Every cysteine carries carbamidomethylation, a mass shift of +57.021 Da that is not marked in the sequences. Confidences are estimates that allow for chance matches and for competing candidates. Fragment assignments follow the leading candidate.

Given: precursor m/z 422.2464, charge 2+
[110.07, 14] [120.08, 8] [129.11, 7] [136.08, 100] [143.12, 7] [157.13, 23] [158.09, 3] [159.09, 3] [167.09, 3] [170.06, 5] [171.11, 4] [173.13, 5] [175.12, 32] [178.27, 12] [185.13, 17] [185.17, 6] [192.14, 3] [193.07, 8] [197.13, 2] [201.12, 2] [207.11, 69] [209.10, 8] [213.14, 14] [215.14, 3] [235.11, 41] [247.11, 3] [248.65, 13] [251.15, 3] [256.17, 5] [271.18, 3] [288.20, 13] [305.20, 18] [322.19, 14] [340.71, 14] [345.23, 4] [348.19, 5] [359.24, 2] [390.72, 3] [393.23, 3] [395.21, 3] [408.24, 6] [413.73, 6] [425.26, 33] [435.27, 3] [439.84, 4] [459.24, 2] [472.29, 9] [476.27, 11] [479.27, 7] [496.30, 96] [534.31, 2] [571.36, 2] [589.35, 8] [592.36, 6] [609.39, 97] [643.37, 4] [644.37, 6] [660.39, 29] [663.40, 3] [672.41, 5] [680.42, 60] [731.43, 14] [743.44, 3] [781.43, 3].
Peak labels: 110.07 (imm H), 136.08 (imm Y), 157.13 (int AI-28), 158.09 (y1-17), 175.12 (y1), 185.13 (int AI), 207.11 (a2), 209.10 (int AH), 235.11 (b2), 248.65 (y4^2), 251.15 (int HI), 256.17 (int AIA), 271.18 (y2-17), 288.20 (y2), 305.20 (y5^2), 322.19 (int IAH), 340.71 (y6^2), 348.19 (b3), 393.23 (int AIAH), 408.24 (y3-17), 413.73 (prec-17^2), 425.26 (y3), 435.27 (int IAHI), 479.27 (y4-17), 496.30 (y4), 592.36 (y5-17), 609.39 (y5), 663.40 (y6-17), 680.42 (y6)
Proposed sequence: YAIAHIR (99%)
Chemical formula: C39H62N12O9
Monoisotopic mass: 842.4763 Da
Precursor error: +2.3 ppm
Explained intensity: 77%
Bonds covered: 6 of 6
Protein: Protease II protein (ptrB, Q2KAV5)
Taxon: Rhizobium etli
Precursor neutral mass: 842.478 Da
Termini: one end was not made by the enzyme
Residues whose order the peaks leave open: none

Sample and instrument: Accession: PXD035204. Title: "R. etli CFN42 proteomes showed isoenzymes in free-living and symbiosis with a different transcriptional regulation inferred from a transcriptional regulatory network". The sample was taken from Rhizobium etli CFN 42. Digestion: trypsin. The peptide ions were fragmented by HCD; the mass spectrometer was LTQ.